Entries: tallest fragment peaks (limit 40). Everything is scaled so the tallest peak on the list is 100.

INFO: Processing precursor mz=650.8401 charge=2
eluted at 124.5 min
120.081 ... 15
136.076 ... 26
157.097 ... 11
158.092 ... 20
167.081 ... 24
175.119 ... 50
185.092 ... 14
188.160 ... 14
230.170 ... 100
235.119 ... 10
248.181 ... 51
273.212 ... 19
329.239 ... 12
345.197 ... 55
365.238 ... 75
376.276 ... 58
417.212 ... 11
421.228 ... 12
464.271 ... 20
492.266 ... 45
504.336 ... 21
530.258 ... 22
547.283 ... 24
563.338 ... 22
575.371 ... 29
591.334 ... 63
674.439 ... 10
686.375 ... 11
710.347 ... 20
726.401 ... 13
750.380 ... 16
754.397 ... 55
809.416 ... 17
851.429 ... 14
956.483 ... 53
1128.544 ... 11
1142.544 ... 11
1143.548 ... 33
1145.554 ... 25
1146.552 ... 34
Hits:
- [+229.1629]-DFVYPSSTR	firm
Mods: a TMT 6/10/11-plex tag on the N-terminus
Calculated mass: 1299.6662 Da
Cleavages seen: 5 of 8
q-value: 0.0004
Taxon: Homo sapiens
Peak assignments:
imm F	120.081
imm Y	136.076
internal PS-CO	157.097
y1-NH3	158.092
internal PS-H2O	167.081
y1	175.119
internal PS	185.092
tag ion	230.170
b1	345.197
a2	464.271
b2	492.266
y5-NH3	530.258
y5	547.283
a3	563.338
b3	591.334
y6	710.347
a4	726.401
b4	754.397
y7	809.416
y8	956.483

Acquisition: This one is from Homo sapiens. Conditions of this sample: material: lung tissue; clinical group: never-smoker lung adenocarcinoma without EGFR or ALK alteration; extract: tryptic peptides, high-pH reversed-phase fraction, global proteome; fraction: 18. Protease for the digest: trypsin. The instrument was Q Exactive, and the fragmentation method was HCD.